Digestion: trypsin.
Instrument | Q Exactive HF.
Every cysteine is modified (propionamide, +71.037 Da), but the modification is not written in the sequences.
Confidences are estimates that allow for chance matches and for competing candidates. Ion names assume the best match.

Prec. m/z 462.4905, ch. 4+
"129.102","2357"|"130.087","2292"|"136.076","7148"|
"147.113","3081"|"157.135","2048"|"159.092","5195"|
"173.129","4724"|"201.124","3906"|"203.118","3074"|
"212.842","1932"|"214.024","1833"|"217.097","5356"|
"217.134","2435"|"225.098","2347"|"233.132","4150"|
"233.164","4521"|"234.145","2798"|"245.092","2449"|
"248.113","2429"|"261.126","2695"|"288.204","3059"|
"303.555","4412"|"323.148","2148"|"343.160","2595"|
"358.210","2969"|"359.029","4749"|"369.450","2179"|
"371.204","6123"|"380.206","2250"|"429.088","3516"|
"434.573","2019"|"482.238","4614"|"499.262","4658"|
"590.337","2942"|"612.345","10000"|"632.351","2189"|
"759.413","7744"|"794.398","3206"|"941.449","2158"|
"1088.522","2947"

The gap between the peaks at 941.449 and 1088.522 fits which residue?
The spacing of 147.073 matches phenylalanine (F), whose residue mass is 147.068.

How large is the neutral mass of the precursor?
1845.933 Da, found by subtracting 1.00728 from the m/z and multiplying the difference by 4.

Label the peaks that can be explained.
y1 +K: 147.11
y2 +S: 234.15
y3 +H: 371.20
y4 +Q: 499.26
y5 +I: 612.35
y6 +F: 759.41
y6 2+: 380.21
y10 2+: 632.35
b8: 941.45
b9 +F: 1088.52
y1-H2O: 129.10
y1-NH3: 130.09
y4-NH3: 482.24
b2-NH3: 245.09
internal ANH: 323.15
internal PFL: 358.21

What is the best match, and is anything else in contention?
FNANHPFLFFIQHSK (confidence 0.99)

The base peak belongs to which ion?
What appears at m/z 612.345 is y5, namely the last 5 residues (IQHSK), charge 1+.

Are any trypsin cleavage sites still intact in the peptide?
No, none.

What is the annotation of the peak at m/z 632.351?
The ion y10 2+ gives the peak at m/z 632.351; it corresponds to the last 10 residues (PFLFFIQHSK), charge 2+.

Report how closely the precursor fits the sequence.
We calculate m/z 462.4901, so the error is +0.8 ppm.